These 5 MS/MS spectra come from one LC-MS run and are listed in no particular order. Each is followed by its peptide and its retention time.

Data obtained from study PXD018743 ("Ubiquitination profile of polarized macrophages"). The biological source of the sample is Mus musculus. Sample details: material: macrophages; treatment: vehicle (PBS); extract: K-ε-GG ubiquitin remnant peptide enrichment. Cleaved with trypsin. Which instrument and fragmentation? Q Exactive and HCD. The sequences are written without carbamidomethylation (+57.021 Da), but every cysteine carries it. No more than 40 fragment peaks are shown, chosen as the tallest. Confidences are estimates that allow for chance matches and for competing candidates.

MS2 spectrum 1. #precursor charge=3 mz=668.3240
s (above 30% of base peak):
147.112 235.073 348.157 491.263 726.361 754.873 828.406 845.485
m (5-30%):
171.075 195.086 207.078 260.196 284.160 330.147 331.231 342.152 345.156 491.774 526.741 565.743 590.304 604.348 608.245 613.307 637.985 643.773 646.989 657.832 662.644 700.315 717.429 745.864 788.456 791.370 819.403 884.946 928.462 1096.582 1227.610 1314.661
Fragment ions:
| m/z | ion |
|---|---|
| 147.112 | y1 +K |
| 260.196 | y2 +L |
| 331.231 | y3 +A |
| 491.263 | y4 +C |
| 604.348 | y5 +I |
| 717.429 | y6 +L |
| 788.456 | y7 +A |
| 845.485 | y8 +G |
| 491.774 | y9++ +H |
| 1096.582 | y11 +GG |
| 1314.661 | y13 +SM |
| 657.832 | y13++ |
| 726.361 | y14++ +H |
| 754.873 | y15++ +G |
| 828.406 | y16++ +F |
| 884.946 | y17++ +I |
| 590.304 | y17+++ |
| 928.462 | y18++ +S |
| 235.073 | b2 +M[Oxidation]S |
| 348.157 | b3 +I |
| 345.156 | b6++ +FGH |
| 608.245 | b12++ |
| 643.773 | b13++ +A |
| 700.315 | b14++ +L |
| 745.864 | y15-H2O++ |
| 819.403 | y16-H2O++ |
| 171.075 | b2-CH4SO |
| 284.160 | b3-CH4SO |
| 330.147 | b3-H2O |
| 207.078 | a2 |
| 646.989 | p-CH4SO+++ |
| 662.644 | p-NH3+++ |
| 195.086 | GH internal |
| 342.152 | FGH internal |
Call: M[Oxidation]SIFGHSMGGHGALICALK - 99%
RT (min): 57.6

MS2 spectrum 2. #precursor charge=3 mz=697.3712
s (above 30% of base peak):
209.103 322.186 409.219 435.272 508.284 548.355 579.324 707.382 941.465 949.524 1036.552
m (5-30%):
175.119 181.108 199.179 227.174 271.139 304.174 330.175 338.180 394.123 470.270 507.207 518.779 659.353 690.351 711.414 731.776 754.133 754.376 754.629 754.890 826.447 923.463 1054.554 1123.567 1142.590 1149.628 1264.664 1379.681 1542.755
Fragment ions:
| m/z | ion |
|---|---|
| 175.119 | y1 +R |
| 338.180 | y2 +Y |
| 409.219 | y3 +A |
| 508.284 | y4 +V |
| 579.324 | y5 +A |
| 707.382 | y6 +Q |
| 949.524 | y7 +K[GG] |
| 1036.552 | y8 +S |
| 518.779 | y8++ |
| 1149.628 | y9 +L |
| 1264.664 | y10 +D |
| 1379.681 | y11 +D |
| 690.351 | y11++ |
| 1542.755 | y12 +Y |
| 209.103 | b2 +HA |
| 322.186 | b3 +L |
| 435.272 | b4 +I |
| 548.355 | b5 +I |
| 711.414 | b6 +Y |
| 826.447 | b7 +D |
| 941.465 | b8 +D |
| 1054.554 | b9 +L |
| 304.174 | b3-H2O |
| 923.463 | b8-H2O |
| 1123.567 | b10-H2O |
| 181.108 | a2 |
| 199.179 | LI-CO internal |
| 227.174 | LI internal |
| 330.175 | SK[GG] internal |
| 394.123 | YDD internal |
| 507.207 | IYDD internal |
Call: HALIIYDDLSK[GG]QAVAYR - 99%
RT (min): 57.6

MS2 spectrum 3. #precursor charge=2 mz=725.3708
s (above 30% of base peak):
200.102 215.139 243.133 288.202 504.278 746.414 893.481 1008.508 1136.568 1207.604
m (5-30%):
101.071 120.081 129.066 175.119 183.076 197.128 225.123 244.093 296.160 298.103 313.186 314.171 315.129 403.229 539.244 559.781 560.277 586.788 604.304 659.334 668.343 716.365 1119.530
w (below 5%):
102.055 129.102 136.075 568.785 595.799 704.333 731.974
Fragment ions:
| m/z | ion |
|---|---|
| 175.119 | y1 +R |
| 288.202 | y2 +L |
| 403.229 | y3 +D |
| 504.278 | y4 +T |
| 746.414 | y5 +K[GG] |
| 893.481 | y6 +F |
| 1008.508 | y7 +D |
| 1136.568 | y8 +Q |
| 568.785 | y8++ |
| 1207.604 | y9 +A |
| 604.304 | y9++ |
| 243.133 | b2 +EI |
| 314.171 | b3 +A |
| 559.781 | y8-H2O++ |
| 560.277 | y8-NH3++ |
| 225.123 | b2-H2O |
| 296.160 | b3-H2O |
| 539.244 | b5-H2O |
| 102.055 | a1 |
| 215.139 | a2 |
| 716.365 | p-H2O++ |
| 200.102 | AQ internal |
| 244.093 | QD internal |
| 313.186 | IAQ internal |
| 315.129 | AQD internal |
| 101.071 | imm. Q |
| 120.081 | imm. F |
Call: EIAQDFK[GG]TDLR - 99%
RT (min): 46.8

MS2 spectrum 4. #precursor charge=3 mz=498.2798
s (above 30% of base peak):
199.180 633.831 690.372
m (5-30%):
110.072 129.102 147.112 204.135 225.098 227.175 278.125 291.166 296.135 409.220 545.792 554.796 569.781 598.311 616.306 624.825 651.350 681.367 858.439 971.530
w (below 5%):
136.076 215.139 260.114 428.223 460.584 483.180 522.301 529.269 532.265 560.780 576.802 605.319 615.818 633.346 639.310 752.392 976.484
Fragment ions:
| m/z | ion |
|---|---|
| 147.112 | y1 +K |
| 204.135 | y2 +G |
| 291.166 | y3 +S |
| 428.223 | y4 +H |
| 529.269 | y5 +T |
| 616.306 | y6 +S |
| 858.439 | y7 +K[GG] |
| 971.530 | y8 +L |
| 554.796 | y9++ +H |
| 598.311 | y10++ +S |
| 633.831 | y11++ +A |
| 690.372 | y12++ +L |
| 460.584 | y12+++ |
| 227.175 | b2 +LL |
| 522.301 | b5 +ASH |
| 129.102 | y1-H2O |
| 545.792 | y9-H2O++ |
| 624.825 | y11-H2O++ |
| 681.367 | y12-H2O++ |
| 199.180 | a2 |
| 225.098 | SH internal |
| 278.125 | ASH-H2O internal |
| 296.135 | ASH internal |
| 409.220 | LASH internal |
| 110.072 | imm. H |
Call: LLASHLK[GG]STHSGK - 99%
RT (min): 21.4

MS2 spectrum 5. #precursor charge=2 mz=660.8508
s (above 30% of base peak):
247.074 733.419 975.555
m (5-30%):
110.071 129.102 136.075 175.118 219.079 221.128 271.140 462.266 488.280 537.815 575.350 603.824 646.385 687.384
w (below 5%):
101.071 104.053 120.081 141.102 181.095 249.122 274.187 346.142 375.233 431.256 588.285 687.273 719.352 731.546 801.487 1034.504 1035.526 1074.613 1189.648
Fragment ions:
| m/z | ion |
|---|---|
| 175.118 | y1 +R |
| 274.187 | y2 +V |
| 375.233 | y3 +T |
| 462.266 | y4 +S |
| 575.350 | y5 +L |
| 646.385 | y6 +A |
| 733.419 | y7 +S |
| 975.555 | y8 +K[GG] |
| 488.280 | y8++ |
| 1074.613 | y9 +V |
| 537.815 | y9++ |
| 1189.648 | y10 +D |
| 247.074 | b2 +MD |
| 346.142 | b3 +V |
| 588.285 | b4 +K[GG] |
| 219.079 | a2 |
| 104.053 | imm. M |
Call: MDVK[GG]SALSTVR - 99%
RT (min): 49.8